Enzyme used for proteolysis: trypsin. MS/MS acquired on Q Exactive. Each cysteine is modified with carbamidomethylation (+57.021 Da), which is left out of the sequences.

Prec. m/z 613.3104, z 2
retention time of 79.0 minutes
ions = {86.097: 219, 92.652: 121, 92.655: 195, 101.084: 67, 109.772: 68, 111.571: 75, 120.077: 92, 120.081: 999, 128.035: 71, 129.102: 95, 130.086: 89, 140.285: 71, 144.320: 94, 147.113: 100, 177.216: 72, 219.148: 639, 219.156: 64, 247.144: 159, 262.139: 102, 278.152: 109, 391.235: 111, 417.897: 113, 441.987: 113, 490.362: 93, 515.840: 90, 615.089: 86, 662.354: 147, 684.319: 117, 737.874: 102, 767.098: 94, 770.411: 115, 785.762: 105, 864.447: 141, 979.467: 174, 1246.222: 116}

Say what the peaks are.
mz,ion
147.113,y1
278.152,y2
391.235,y3
662.354,y6
864.447,y8
979.467,y9
247.144,b2
129.102,y1-18
130.086,y1-17
219.148,a2
86.097,imm(L/I)
120.081,imm(F)

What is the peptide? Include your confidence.
VFDTTAAELMK (0.99)

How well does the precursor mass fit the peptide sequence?
The theoretical value, m/z 613.3103, yields a relative error of +0.2 ppm.

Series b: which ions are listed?
b2.

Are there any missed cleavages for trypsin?
There are none.

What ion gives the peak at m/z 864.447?
The peak at m/z 864.447 comes from y8, that is, the last 8 residues (TTAAELMK), charge 1+.